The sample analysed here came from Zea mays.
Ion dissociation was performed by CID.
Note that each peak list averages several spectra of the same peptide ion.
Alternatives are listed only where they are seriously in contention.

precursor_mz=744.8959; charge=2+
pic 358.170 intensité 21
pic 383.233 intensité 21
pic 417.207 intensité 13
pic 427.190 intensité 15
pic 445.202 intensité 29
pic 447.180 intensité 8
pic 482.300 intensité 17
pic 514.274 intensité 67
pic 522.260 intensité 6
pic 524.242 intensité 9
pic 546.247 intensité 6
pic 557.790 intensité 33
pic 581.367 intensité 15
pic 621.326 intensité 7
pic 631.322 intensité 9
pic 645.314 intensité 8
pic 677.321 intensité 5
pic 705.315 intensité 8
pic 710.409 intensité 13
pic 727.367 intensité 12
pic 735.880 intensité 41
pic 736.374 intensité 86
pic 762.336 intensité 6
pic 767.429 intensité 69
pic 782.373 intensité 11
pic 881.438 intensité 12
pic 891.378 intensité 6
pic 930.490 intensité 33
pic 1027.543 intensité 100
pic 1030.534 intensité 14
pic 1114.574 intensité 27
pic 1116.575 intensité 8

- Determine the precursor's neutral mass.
  Neutral mass: 1487.777 Da; formula: (m/z − 1.00728) × 2.

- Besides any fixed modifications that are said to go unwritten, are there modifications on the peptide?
  None.

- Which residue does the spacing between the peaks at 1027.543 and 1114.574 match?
  The step is 87.031; serine (S) has residue mass 87.032 and matches it.

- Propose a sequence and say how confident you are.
  QVFSPYGEVVHVK
Estimated probability: 99%

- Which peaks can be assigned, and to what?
  b3-NH3 358.170; y3 383.233; b4-NH3 445.202; internal-PYGE 447.180; y4 482.300; y9++ 514.274; internal-PYGEV 546.247; y10++ 557.790; y5 581.367; y11++ 631.322; internal-PYGEVV 645.314; b6-NH3 705.315; y6 710.409; parent-H2O++ 735.880; parent-NH3++ 736.374; b7-NH3 762.336; y7 767.429; b8-NH3 891.378; y8 930.490; y9 1027.543; y10 1114.574

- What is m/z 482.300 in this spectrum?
  m/z 482.300: y4, the last 4 residues (VHVK), charge 1+.

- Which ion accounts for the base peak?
  m/z 1027.543 is identified as y9, representing the last 9 residues (PYGEVVHVK), charge 1+.